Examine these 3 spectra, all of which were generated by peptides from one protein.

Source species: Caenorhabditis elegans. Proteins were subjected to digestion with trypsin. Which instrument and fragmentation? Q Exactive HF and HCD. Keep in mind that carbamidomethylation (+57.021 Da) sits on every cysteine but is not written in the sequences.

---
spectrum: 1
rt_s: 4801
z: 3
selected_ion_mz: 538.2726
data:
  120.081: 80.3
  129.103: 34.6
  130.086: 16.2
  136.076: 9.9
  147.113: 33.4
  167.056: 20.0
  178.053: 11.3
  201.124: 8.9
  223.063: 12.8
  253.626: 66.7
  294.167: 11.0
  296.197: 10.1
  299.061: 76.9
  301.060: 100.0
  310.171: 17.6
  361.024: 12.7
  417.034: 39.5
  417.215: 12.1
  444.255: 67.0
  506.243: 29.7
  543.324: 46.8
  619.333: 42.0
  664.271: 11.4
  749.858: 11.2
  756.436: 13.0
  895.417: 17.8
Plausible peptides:
- HRPDLVDYDNLQK | 0.99
Fragment matches:
mz,ion
253.626,b4++
619.333,b5
129.103,y1-H2O
147.113,y1
506.243,b4
895.417,y7
310.171,b5++
130.086,y1-NH3
417.215,b7++
294.167,b2
136.076,imm(Y)

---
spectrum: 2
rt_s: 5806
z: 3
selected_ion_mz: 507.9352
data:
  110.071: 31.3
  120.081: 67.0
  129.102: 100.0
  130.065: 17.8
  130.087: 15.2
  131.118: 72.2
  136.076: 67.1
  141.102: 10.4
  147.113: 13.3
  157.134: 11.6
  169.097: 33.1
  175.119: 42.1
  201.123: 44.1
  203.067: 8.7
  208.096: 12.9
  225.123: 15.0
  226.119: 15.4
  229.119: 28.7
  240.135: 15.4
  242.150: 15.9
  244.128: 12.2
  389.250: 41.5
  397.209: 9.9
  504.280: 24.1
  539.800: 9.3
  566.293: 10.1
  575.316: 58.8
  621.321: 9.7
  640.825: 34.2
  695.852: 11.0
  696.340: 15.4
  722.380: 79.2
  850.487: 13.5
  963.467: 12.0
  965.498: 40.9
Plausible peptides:
- LQSDIDKFADTIR | 0.99
Fragment matches:
mz,ion
722.380,y6
120.081,imm(F)
575.316,y5
201.123,internal DI-CO
175.119,y1
389.250,y3
965.498,y8
640.825,y11++
229.119,internal DI
504.280,y4
242.150,b2
696.340,y12-NH3++
225.123,b2-NH3
850.487,y7
244.128,y4-NH3++
695.852,y12-H2O++
539.800,y9++
203.067,internal SD

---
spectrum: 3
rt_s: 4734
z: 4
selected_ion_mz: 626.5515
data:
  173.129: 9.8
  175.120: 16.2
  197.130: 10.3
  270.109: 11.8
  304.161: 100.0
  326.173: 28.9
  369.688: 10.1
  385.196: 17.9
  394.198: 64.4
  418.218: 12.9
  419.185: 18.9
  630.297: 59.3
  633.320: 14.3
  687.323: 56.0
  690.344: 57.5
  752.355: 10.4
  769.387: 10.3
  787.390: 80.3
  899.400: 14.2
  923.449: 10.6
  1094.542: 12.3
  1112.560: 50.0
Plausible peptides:
- FRNPDGPDGSGYKPVEPGTIDER | 0.99
Fragment matches:
mz,ion
304.161,y2
787.390,y7
394.198,y7++
630.297,b5
690.344,y6
687.323,b6
1112.560,y10
326.173,internal PVE
419.185,y3
385.196,y7-H2O++
175.120,y1
633.320,y5
899.400,b8
418.218,b3
1094.542,y10-H2O
270.109,internal PDG
769.387,y7-H2O
197.130,internal PV

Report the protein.
Spectrin beta chain (unc-70, E0AHA7).